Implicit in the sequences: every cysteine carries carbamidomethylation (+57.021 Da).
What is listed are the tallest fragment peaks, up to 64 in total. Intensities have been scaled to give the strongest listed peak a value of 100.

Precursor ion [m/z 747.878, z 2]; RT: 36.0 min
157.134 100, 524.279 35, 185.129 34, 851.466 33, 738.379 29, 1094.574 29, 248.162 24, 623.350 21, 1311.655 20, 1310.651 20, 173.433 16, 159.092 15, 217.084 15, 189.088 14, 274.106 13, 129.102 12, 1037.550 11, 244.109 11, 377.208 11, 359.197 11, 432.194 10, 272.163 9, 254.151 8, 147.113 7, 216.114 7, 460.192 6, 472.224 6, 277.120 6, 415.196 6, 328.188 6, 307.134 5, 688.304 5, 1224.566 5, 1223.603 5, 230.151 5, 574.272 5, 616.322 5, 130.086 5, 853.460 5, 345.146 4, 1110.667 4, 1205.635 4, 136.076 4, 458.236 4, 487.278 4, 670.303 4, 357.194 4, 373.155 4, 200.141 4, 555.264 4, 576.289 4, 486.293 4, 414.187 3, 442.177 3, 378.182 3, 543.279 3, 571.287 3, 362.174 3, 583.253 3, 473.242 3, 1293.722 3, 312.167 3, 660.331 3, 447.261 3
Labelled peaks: 147.113 y1 | 248.162 y2 | 377.208 y3 | 524.279 y4 | 623.350 y5 | 738.379 y6 | 851.466 y7 | 1037.550 y8 | 1094.574 y9 | 1223.603 y10 | 1310.651 y11 | 185.129 b2 | 272.163 b3 | 458.236 b5 | 129.102 y1-H2O | 130.086 y1-NH3 | 230.151 y2-H2O | 359.197 y3-H2O | 254.151 b3-H2O | 157.134 a2 | 189.088 internal-SE-CO | 216.114 internal-GW-CO | 217.084 internal-SE | 244.109 internal-GW | 274.106 internal-SEG | 277.120 internal-FE | 357.194 internal-GWL | 362.174 internal-DVF | 373.155 internal-EGW | 460.192 internal-SEGW | 472.224 internal-GWLD | 159.092 W immonium | 1311.655 y11 isotope
Peptide: AISEGWLDVFETK
Confidence in the match: secure
Modifications: none; Formula: C69H103N15O22; Calculated monoisotopic mass: 1493.7402 Da; Matched intensity: 79%; Bond coverage: 11 of 12; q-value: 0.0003

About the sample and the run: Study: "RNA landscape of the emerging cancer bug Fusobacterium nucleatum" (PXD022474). Sampled organism(s): Fusobacterium nucleatum subsp. nucleatum ATCC 23726. Cleaved with trypsin. Data were collected with HCD fragmentation on Orbitrap Fusion.